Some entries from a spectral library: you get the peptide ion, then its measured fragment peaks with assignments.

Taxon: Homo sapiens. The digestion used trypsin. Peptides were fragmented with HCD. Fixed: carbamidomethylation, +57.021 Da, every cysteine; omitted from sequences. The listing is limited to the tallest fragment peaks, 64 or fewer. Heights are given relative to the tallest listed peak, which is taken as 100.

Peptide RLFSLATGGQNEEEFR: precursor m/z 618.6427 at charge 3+
133.3052	5	?
135.2540	5	?
143.2474	5	?
152.0354	5	?
154.8062	4	?
158.0932	5	y1-NH3
159.0769	5	TG internal
175.1194	13	y1
178.8524	6	?
186.0878	7	GQ internal
223.8537	8	?
226.0827	8	NE-H2O internal
243.1092	6	QN internal
244.0913	7	NE internal
259.6940	7	?
322.1876	48	y2
323.7867	8	?
429.7538	9	?
451.2293	17	y3
459.2654	9	?
486.2827	11	b4-H2O
504.2911	38	b4
580.2717	43	y4
589.3790	14	?
660.4116	33	?
688.4142	100	b6
709.3149	33	y5
735.1059	13	?
789.4618	13	b7
806.3245	16	y6-NH3
823.3568	55	y6
895.1461	11	?
895.4156	50	?
903.5106	11	b9
1065.4569	17	y9
1066.4731	14	?
1166.5139	16	y10
Assignment confidence: 99%

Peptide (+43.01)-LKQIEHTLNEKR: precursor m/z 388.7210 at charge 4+
127.0861	48	?
129.1017	100	a1
130.0857	16	?
136.0751	9	?
147.1123	35	?
155.0810	12	?
172.1075	21	?
175.1183	40	y1
187.1434	11	TL-CO internal
197.1277	17	TL-H2O internal
214.1542	9	?
215.1383	9	TL internal
218.1491	23	?
239.1127	8	HT internal
240.1697	9	?
242.1853	8	?
256.0918	11	?
267.1077	16	EH internal
268.1635	11	b2-NH3
274.1024	13	?
283.1389	21	?
303.2128	36	y2
319.1962	28	?
327.1285	8	?
337.1862	12	?
354.1395	18	?
355.1963	8	?
375.1989	18	?
380.7181	12	y6^2
409.7104	9	?
411.2209	9	?
411.5524	12	?
417.2242	21	b10^3
417.5541	27	?
417.7433	14	?
431.7409	12	?
432.2564	15	y3
434.2221	14	?
440.2410	28	y7-H2O^2
449.2466	40	y7^2
466.2522	15	?
473.2339	11	?
475.2563	14	?
482.2340	11	?
491.2449	57	?
495.7569	10	?
504.7626	24	y8-H2O^2
513.7679	15	y8^2
529.2698	10	y4-NH3
546.2973	45	y4
561.3043	10	y9-H2O^2
570.3097	27	y9^2
592.2703	9	?
595.3176	18	?
616.8210	16	b10-NH3^2
625.3334	12	b10^2
625.8267	31	y10-NH3^2
634.3385	10	y10^2
659.3812	29	y5
690.3178	19	?
708.3275	15	?
760.4283	43	y6
836.4225	10	?
897.4863	13	y7
Assignment confidence: 99%